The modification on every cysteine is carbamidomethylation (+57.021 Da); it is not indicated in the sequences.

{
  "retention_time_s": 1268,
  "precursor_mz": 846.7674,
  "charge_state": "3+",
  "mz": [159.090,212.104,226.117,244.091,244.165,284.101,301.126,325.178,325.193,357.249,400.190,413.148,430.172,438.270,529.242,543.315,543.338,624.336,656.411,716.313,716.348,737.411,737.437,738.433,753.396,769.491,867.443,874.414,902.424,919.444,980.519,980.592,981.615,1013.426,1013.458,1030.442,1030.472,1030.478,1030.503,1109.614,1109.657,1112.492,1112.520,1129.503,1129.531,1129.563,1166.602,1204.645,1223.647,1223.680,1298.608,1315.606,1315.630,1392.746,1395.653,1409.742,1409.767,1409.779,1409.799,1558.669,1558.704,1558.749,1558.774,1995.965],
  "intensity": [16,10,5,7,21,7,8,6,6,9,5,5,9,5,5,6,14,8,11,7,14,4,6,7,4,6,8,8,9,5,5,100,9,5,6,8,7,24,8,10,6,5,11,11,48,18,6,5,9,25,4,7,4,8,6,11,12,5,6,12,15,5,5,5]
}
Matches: {"YPQVNNWQVWNEPNIIWLPK": "99%"}
Mods: none | Precursor mass error: -2.0 ppm | Bonds covered: 12 of 19 | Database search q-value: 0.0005 | Taxon: Pseudomonas syringae | Measured neutral mass: 2537.280 Da | Order not shown by the fragments: Y1-N6, P13-N14, P19-K20
Identified fragments: [(244.165, "y2"), (357.249, "y3"), (543.338, "y4"), (656.411, "y5"), (769.491, "y6"), (980.592, "y8"), (1109.657, "y9"), (1223.680, "y10"), (1409.767, "y11"), (716.348, "b6"), (902.424, "b7"), (1030.472, "b8"), (1129.531, "b9"), (1315.630, "b10"), (1558.704, "b12"), (1995.965, "b16"), (1392.746, "y11-NH3"), (1013.458, "b8-NH3"), (1112.520, "b9-NH3"), (1298.608, "b10-NH3"), (874.414, "a7"), (212.104, "internal PN"), (226.117, "internal PQ"), (244.091, "internal NE"), (301.126, "internal NW"), (430.172, "internal WNE"), (438.270, "internal PNII"), (529.242, "internal VWNE"), (737.437, "internal PNIIWL"), (159.090, "immonium W")]

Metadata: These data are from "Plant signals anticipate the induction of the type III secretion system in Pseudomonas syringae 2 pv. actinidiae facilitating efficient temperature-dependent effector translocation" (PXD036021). The material is from Pseudomonas syringae. Experimental condition: material: culture supernatant (secretome); medium: hrp-inducing minimal medium (HIM). The sample was digested using trypsin. Tandem mass spectra were obtained on TripleTOF 5600.